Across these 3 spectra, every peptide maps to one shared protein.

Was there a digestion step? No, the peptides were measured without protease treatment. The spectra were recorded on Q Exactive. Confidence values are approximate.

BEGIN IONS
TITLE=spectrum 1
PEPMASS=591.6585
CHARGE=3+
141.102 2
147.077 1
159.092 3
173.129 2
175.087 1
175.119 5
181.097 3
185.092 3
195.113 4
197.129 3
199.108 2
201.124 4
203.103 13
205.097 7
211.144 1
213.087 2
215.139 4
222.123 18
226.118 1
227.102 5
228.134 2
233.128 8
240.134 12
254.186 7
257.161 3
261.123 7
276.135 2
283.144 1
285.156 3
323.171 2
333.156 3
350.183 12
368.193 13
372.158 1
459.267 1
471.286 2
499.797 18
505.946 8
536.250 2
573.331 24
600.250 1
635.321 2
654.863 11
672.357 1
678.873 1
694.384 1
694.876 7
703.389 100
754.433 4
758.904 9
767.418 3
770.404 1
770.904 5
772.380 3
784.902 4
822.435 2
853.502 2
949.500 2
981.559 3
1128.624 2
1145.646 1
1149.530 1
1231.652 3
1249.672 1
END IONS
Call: (pyro)-QKQPYFGAVVGRVANR
Conf.: very strong, 99%
Close rivals: -
Peak annotations:
y(1)	175.119
internal-FG	205.097
b(2)-H2O	222.123
internal-QP	226.118
internal-GAV	228.134
b(4) 2+	233.128
b(2)	240.134
internal-KQ	257.161
internal-PY	261.123
internal-FGA	276.135
internal-VAN	285.156
b(3)-H2O	350.183
b(3)	368.193
y(4)	459.267
y(9) 2+	471.286
y(10) 2+	499.797
internal-QPYF	536.250
y(11) 2+	573.331
internal-PYFGAV	635.321
y(12) 2+	654.863
y(13)-NH3 2+	694.876
y(13) 2+	703.389
y(7)-NH3	754.433
y(14)-NH3 2+	758.904
y(14) 2+	767.418
y(8)-NH3	853.502
y(10)-NH3	981.559
y(11)-NH3	1128.624
y(11)	1145.646

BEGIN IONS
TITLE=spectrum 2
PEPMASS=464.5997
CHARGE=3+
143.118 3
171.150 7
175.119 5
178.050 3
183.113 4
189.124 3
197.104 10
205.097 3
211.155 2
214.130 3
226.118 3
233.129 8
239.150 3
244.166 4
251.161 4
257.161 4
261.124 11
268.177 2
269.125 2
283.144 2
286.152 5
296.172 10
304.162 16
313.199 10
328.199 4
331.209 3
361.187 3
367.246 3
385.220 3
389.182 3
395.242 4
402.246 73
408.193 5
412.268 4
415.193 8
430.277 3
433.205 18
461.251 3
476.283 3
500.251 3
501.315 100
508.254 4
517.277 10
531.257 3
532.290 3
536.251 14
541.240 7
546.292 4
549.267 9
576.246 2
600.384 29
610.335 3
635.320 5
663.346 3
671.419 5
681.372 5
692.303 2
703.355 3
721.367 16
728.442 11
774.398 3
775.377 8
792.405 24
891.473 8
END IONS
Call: KQPYFGAVVGRVA
Conf.: very strong, 99%
Close rivals: -
Peak annotations:
y(2)	189.124
internal-FG	205.097
internal-GR	214.130
internal-QP	226.118
internal-PY-CO	233.129
b(2)-H2O	239.150
y(5) 2+	251.161
b(2)	257.161
internal-PY	261.124
internal-VGR	313.199
y(3)-NH3	328.199
b(6) 2+	361.187
y(4)-NH3	385.220
internal-QPY	389.182
y(4)	402.246
internal-PYF	408.193
internal-VVGR	412.268
b(4)-NH3	500.251
y(5)	501.315
b(4)	517.277
internal-QPYF	536.251
y(6)	600.384
internal-PYFGAV	635.320
y(7)	671.419
b(6)-H2O	703.355
b(6)	721.367
y(8)	728.442
b(7)-H2O	774.398
b(7)-NH3	775.377
b(7)	792.405
b(8)	891.473

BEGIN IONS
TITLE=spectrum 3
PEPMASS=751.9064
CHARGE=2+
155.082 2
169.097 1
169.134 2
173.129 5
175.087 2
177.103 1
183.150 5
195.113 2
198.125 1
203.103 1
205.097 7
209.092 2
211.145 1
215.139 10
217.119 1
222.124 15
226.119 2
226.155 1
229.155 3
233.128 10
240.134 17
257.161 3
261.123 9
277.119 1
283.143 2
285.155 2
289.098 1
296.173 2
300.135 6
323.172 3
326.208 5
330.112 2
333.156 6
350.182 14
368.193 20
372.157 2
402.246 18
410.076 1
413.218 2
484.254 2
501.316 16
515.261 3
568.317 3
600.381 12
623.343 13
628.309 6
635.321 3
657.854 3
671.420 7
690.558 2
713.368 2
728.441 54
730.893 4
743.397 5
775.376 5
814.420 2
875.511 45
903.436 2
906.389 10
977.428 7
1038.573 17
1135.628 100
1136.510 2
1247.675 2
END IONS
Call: (pyro)-QKQPYFGAVVGRVA
Conf.: strong, 90%
Close rivals: -
Peak annotations:
internal-FG-CO	177.103
internal-QP-CO	198.125
internal-FG	205.097
b(2)-H2O	222.124
internal-QP	226.119
internal-PY-CO	233.128
b(2)	240.134
internal-KQ	257.161
internal-PY	261.123
b(3)-H2O	350.182
b(3)	368.193
y(4)	402.246
y(5)	501.316
y(11) 2+	568.317
y(6)	600.381
b(5)	628.309
internal-PYFGAV	635.321
b(12) 2+	657.854
y(7)	671.420
y(8)	728.441
prec-NH3 2+	743.397
b(6)	775.376
y(9)	875.511
b(8)	903.436
y(10)	1038.573
y(11)	1135.628

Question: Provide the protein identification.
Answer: Galactose mutarotase (Galm, Q8K157, Mus musculus).

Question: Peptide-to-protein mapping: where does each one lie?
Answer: QKQPYFGAVVGRVA (67-80), QKQPYFGAVVGRVANR (67-82), KQPYFGAVVGRVA (68-80).

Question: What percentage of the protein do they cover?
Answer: The covered part amounts to 16 of 342 residues (5%).